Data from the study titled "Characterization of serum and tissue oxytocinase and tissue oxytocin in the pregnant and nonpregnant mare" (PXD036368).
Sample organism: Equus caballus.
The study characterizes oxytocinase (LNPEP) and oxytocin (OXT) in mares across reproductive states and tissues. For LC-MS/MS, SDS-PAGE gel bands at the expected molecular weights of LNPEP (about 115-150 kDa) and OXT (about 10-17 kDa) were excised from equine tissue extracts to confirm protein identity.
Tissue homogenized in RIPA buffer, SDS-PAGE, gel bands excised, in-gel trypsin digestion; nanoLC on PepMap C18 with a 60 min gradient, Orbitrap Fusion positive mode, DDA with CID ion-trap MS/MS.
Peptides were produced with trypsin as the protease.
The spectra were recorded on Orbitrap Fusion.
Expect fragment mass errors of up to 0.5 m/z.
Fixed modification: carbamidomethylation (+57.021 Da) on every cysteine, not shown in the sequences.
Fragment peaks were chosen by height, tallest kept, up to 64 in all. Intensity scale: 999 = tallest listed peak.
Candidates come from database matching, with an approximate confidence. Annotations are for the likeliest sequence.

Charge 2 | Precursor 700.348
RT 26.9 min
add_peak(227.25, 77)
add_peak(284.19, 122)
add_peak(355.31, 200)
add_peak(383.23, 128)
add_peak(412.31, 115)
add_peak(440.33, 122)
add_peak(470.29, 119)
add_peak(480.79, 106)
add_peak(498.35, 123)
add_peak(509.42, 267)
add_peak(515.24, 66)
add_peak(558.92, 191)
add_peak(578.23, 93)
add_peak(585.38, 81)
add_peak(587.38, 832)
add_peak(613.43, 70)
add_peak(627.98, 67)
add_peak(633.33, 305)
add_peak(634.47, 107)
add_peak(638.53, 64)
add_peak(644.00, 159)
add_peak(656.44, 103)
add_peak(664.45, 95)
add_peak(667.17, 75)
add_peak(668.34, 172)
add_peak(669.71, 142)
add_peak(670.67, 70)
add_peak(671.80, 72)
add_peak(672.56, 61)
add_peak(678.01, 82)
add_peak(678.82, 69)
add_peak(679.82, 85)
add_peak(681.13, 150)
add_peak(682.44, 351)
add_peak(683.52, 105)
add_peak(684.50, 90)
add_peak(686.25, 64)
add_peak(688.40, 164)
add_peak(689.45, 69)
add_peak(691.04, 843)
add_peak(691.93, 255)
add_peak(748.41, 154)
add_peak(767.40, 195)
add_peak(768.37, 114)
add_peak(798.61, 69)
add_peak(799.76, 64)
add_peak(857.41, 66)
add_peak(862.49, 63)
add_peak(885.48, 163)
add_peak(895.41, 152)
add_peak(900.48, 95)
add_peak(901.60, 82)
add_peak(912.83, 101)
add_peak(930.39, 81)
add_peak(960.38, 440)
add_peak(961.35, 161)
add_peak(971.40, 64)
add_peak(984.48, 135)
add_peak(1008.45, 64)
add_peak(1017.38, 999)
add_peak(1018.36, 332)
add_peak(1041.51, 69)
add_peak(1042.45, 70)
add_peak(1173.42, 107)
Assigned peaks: 227.25 -> b2; 284.19 -> b3; 355.31 -> a4; 383.23 -> b4; 412.31 -> a5; 440.33 -> b5; 480.79 -> y8++; 509.42 -> y9++ or a6; 558.92 -> y10++; 587.38 -> y11++; 633.33 -> y5; 634.47 -> y5 M+1; 644.00 -> y12++; 691.04 -> precursor-H2O++; 748.41 -> y6; 767.40 -> b8; 768.37 -> b8 M+1; 960.38 -> y8; 961.35 -> y8 M+1; 1017.38 -> y9; 1018.36 -> y9 M+1; 1173.42 -> y11
Likeliest peptide: ILGVGPDDPDM[Oxidation]VR
ID confidence: 0.99
Modified residues: oxidation on M11
Chemical formula: C59H98N16O21S
Share of listed intensity explained: 59%
Cleavages seen: 7 of 12
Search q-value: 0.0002
Observed mass: 1398.681 Da
Order taken from the database: P6-D7, P9-R13